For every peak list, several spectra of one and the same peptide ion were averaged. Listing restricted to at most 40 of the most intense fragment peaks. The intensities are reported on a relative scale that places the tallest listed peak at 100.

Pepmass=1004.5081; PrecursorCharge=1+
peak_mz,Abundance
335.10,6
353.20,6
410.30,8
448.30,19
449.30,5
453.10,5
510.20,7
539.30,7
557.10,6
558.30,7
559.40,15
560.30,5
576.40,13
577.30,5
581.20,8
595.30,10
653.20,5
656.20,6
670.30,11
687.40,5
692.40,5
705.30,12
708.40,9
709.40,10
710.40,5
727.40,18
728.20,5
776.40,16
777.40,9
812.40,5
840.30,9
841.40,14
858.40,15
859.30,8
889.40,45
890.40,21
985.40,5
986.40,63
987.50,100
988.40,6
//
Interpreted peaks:
y4 448.30
y5 +Q 576.40
y6 +E 705.30
y7 +A 776.40
y8 +I 889.40
b6 670.30
b7 +G 727.40
b8 +M 858.40
b5-H2O 539.30
b7-H2O 709.40
b8-H2O 840.30
p-H2O 986.40
p-NH3 987.50
y4+i 449.30
y5+i 577.30
b7-H2O+i 710.40
y7+i 777.40
b8+i 859.30
y8+i 890.40
Peptide: DIAEQLGMK
Estimated probability: 0.99
Modified residues: none
Molecular formula: C42H73N11O15S
Calculated mass: 1003.5008 Da
Explained intensity: 73%
Backbone bonds with an ion: 8 of 8

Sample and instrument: The material is from Rattus norvegicus. The method of fragmentation was CID. Fragment tolerance: 0.5 m/z.